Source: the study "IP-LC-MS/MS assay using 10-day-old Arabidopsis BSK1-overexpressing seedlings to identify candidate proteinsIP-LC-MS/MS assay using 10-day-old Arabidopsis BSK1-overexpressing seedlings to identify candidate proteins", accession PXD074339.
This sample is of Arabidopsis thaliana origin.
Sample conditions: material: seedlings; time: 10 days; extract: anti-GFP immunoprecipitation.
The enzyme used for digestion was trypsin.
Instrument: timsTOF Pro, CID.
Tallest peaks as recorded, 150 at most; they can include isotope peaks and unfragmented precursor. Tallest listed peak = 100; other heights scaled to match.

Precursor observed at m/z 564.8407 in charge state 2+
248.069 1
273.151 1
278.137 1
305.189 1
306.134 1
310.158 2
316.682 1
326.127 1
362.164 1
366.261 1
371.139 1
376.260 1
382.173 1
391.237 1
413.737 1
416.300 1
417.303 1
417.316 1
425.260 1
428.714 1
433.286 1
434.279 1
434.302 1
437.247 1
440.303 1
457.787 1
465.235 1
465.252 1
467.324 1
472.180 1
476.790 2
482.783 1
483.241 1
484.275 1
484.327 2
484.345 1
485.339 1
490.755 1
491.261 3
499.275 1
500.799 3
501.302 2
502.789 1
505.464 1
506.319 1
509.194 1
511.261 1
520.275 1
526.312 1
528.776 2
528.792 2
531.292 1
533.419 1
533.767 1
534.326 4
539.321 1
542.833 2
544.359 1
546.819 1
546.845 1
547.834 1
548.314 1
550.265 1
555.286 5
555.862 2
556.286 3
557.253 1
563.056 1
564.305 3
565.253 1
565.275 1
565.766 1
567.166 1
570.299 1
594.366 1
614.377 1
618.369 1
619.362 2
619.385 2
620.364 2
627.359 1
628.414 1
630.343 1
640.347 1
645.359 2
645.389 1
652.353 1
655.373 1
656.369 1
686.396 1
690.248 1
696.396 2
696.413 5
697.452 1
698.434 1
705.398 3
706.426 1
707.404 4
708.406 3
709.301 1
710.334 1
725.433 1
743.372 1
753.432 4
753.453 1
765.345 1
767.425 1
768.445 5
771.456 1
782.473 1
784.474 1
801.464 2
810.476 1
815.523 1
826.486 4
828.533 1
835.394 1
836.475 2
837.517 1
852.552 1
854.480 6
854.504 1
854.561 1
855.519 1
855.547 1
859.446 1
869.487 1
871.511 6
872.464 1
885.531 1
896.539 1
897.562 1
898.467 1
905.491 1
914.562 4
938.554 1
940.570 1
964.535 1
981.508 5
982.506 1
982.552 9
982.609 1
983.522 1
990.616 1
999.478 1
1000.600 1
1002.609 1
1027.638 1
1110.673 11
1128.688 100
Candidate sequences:
1. TLIRPDGTKK: 0.90
Formula: C49H89N15O15 | Theoretical neutral mass: 1127.6663 Da | Explained intensity: 44% | Bonds covered: 8 of 9 | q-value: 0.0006 | Residues whose order the peaks leave open: none
Identified fragments: y3 (376.260) | y4 (433.286) | y5 (548.314) | y6 (645.359) | y7 (801.464) | y8 (914.562) | y9 (1027.638) | b4 (484.327) | b6 (696.396) | b7 (753.432) | b8 (854.480) | y6-18 (627.359) | y8-18 (896.539) | b8-18 (836.475) | b9-18^2 (482.783) | a7 (725.433) | a8 (826.486) | prec (1128.688)